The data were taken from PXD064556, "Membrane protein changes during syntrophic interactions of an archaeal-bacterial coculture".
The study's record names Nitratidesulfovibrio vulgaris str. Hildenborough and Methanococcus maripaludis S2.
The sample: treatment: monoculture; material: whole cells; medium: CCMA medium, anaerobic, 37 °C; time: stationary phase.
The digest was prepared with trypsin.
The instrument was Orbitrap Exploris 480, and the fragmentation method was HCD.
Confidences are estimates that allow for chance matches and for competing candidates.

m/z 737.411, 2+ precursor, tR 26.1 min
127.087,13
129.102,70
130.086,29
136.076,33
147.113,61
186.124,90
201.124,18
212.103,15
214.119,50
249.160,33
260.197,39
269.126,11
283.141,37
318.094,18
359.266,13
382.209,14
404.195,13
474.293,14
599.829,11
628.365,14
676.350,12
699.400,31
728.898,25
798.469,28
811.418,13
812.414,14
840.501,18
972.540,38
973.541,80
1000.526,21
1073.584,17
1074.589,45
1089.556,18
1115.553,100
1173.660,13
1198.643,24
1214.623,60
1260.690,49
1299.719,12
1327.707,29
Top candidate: RMGVALAVSDDVIK - 0.99
PTMs: none
Calculated mass: 1472.8021 Da
Explained intensity: 46%
Bond coverage: 7 of 13
Organism: Methanococcus maripaludis
Neutral mass: 1472.807 Da
Annotation: {"129.10": "y1-18", "130.09": "y1-17", "147.11": "y1", "260.20": "y2", "318.09": "int. SDD", "359.27": "y3", "474.29": "y4", "628.37": "b6", "676.35": "y6", "699.40": "b7", "728.90": "prec-17(2+)", "798.47": "b8", "1000.53": "b10", "1115.55": "b11", "1214.62": "b12", "1299.72": "a13", "1327.71": "b13"}